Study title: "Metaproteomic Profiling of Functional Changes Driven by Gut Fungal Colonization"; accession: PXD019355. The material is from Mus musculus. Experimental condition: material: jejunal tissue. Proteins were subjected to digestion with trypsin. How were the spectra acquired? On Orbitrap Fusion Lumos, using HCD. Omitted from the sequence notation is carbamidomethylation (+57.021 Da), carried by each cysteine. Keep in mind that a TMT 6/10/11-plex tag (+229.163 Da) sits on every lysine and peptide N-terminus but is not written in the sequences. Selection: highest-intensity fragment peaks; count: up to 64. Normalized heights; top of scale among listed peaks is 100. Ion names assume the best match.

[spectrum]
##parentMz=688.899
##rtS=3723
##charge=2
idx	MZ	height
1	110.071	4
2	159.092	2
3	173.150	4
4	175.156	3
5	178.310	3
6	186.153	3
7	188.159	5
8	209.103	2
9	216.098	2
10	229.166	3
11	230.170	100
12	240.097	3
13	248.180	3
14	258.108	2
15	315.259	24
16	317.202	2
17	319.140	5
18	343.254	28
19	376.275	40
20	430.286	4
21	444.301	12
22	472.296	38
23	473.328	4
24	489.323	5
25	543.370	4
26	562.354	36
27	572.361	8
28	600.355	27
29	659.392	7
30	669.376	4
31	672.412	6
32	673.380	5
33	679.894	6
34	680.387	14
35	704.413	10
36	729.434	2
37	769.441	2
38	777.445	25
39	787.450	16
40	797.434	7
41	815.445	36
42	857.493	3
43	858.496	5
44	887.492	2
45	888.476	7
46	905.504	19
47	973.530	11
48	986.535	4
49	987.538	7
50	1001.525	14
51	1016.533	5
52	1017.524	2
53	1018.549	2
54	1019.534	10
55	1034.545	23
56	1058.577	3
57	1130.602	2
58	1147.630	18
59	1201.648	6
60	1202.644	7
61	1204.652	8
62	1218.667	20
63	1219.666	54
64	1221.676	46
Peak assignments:
* 376.275 = y(1)
* 562.354 = y(2)
* 777.445 = y(4)
* 905.504 = y(5)
* 1034.545 = y(6)
* 343.254 = b(1)
* 472.296 = b(2)
* 600.355 = b(3)
* 815.445 = b(5)
* 1001.525 = b(6)
* 673.380 = y(3)-17
* 887.492 = y(5)-18
* 888.476 = y(5)-17
* 1016.533 = y(6)-18
* 1017.524 = y(6)-17
* 669.376 = b(4)-18
* 797.434 = b(5)-18
* 315.259 = a(1)
* 444.301 = a(2)
* 572.361 = a(3)
* 787.450 = a(5)
* 973.530 = a(6)
* 679.894 = p-18^2
* 680.387 = p-17^2
* 216.098 = internal QS
* 240.097 = internal EQ-18
* 258.108 = internal EQ
* 159.092 = imm(W)
* 230.170 = intact tag
Putative peptide: LEQSQWK
ID confidence: very likely, 95%
Alternatives: none close
Modifications: only the fixed ones; Chemical formula: C57[13C]8H103N13[15N]2O17; Calculated monoisotopic mass: 1375.7865 Da; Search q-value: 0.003; Protein: Mucin-2 (Fcgbp, E9Q9C6); Location: 906-912; Measured neutral mass: 1375.783 Da; Order not shown by the fragments: S4-Q5